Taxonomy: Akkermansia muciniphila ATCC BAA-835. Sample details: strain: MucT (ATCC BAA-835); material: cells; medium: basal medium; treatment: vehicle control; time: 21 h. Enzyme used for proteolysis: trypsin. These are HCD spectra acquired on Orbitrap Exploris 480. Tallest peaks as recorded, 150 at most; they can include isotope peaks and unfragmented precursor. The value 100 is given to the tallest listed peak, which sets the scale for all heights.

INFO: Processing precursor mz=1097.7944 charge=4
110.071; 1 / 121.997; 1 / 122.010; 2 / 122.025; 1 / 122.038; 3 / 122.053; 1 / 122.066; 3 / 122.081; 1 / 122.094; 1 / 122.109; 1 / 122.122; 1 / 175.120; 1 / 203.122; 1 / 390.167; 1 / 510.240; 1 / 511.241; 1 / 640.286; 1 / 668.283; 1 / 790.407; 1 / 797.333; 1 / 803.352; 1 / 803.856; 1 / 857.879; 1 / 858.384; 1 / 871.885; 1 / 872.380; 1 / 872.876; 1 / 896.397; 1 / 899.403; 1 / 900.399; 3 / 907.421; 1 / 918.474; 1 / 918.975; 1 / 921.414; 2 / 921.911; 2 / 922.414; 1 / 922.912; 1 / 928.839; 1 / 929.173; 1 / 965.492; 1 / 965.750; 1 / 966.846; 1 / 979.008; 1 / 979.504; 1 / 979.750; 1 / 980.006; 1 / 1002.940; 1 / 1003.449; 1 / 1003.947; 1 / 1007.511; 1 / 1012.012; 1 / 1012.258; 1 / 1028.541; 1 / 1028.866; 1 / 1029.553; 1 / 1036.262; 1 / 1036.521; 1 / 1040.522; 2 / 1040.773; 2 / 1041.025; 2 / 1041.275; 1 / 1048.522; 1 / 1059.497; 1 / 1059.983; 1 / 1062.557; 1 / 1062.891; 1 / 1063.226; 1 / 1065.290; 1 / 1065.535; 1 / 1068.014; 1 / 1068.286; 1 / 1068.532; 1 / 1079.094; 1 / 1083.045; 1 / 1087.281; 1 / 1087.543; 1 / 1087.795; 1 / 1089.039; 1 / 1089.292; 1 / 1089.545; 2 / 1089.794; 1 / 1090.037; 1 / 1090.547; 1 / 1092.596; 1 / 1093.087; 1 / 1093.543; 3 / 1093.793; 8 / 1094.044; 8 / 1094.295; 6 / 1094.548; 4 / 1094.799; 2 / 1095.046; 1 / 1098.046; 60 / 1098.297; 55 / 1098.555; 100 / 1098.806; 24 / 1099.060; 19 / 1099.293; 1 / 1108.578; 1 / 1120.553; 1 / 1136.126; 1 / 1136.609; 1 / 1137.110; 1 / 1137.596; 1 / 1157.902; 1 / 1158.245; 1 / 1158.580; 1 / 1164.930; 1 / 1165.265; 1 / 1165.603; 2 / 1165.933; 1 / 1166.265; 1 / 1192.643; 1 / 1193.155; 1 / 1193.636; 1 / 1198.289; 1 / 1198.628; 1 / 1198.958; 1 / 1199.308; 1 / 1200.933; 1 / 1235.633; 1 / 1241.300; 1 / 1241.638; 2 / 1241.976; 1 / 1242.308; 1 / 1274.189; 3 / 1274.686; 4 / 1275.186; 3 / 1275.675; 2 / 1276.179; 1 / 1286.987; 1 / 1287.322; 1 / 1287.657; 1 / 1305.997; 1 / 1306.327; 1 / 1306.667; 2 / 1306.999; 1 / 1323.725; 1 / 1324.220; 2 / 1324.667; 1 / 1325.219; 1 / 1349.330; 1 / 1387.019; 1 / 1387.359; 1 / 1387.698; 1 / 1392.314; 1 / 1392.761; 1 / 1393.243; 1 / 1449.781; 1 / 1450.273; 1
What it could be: {"MVNEGHEVGNHTWNHVYLSKVPREKAESQLQSTNEAIR": "90%"}
Modified residues: none | Intensity explained: 16% | Cleavages seen: 14 of 37 | Organism: Akkermansia muciniphila | Neutral mass: 4387.148 Da
Peak annotations:
ion	m/z
prec-NH3++++ M+2	1094.044
prec-NH3++++ M+1	1093.793
prec-NH3++++ M+3	1094.295
y22++ M+1	1274.686
y22++ M+2	1275.186
prec-NH3++++	1093.543
y22++	1274.189
y30+++ M+2	1165.603
b16++ M+1	921.911
b16++	921.414
y23++ M+1	1324.220
y30+++ M+1	1165.265
b15++ M+1	872.380
b15++	871.885
y21++ M+1	1193.155
y21++	1192.643
y30+++ M+3	1165.933
b16++ M+2	922.414
b17++ M+1	1003.449
b15++ M+2	872.876
y20++	1136.126
b7	797.333
y23++	1323.725
y17++ M+2	980.006
b8	896.397
y8	918.474
a2	203.122
y1	175.120
a6	640.286
y7	790.407
b6	668.283
b17++	1002.940
b14++	803.352
y17++ M+1	979.504
y18++	1028.541
b17++ M+2	1003.947
y30+++	1164.930
b18++	1059.497
b14++ M+1	803.856
y17++	979.008
y19++	1092.596
Imm-H	110.071
b16++ M+3	922.912
b7-H2O++	390.167